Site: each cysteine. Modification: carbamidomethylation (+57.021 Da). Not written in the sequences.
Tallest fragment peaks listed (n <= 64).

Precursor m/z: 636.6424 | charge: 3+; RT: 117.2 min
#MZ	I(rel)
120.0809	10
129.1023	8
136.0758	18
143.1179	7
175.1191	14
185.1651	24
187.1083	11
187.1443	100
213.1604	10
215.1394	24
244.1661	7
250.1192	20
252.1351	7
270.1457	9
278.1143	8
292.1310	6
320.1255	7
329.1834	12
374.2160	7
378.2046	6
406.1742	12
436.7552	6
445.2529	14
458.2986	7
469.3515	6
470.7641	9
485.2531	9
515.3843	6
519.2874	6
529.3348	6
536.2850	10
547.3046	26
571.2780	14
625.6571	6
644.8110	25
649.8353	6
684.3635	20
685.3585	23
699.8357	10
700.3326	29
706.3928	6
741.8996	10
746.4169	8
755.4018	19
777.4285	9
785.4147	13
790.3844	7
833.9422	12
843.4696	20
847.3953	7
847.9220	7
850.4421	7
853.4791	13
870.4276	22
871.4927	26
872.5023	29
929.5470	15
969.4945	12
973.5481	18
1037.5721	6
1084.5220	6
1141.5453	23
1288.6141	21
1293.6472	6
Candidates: {"TINYQFGDVDAHGAMIR": "99%"}
Modifications: none
Elemental formula: C83H126N24O26S
Error: +3.0 ppm
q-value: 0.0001
Observed mass: 1906.905 Da
Order not fixed by the main ion series: T1-I2, Y4-Q5, G13-I16
Assigned peaks: 120.0809 (imm. F); 136.0758 (imm. Y); 175.1191 (y1); 187.1443 (a2); 215.1394 (b2); 250.1192 (internal NY-CO); 278.1143 (internal NY); 292.1310 (internal YQ); 320.1255 (internal FGD); 329.1834 (b3); 378.2046 (y7^2+); 406.1742 (internal NYQ); 485.2531 (y9^2+); 547.3046 (y5); 571.2780 (y11^2+); 644.8110 (y12^2+); 684.3635 (y6); 699.8357 (y13-H2O^2+); 700.3326 (y13-NH3^2+); 755.4018 (y7); 847.3953 (y15^2+); 870.4276 (y8); 969.4945 (y9); 1084.5220 (y10); 1141.5453 (y11); 1288.6141 (y12)
Another precursor seems to contribute: IVTGGVESALAAHAVEPPPSTLAAQR, 4+, precursor 636.35. Ions: 213.1604 (b2); 374.2160 (y3); 445.2529 (y4); 746.4169 (y7); 843.4696 (y8); 1037.5721 (y10)

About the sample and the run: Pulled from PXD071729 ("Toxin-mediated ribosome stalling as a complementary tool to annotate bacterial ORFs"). The sample derives from Mycobacterium tuberculosis H37Rv. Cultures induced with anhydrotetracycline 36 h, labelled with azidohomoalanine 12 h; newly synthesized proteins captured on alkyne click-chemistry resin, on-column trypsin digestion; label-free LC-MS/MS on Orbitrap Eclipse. Protein digestion was performed with trypsin. The mass spectrometer used for acquisition was Orbitrap Eclipse.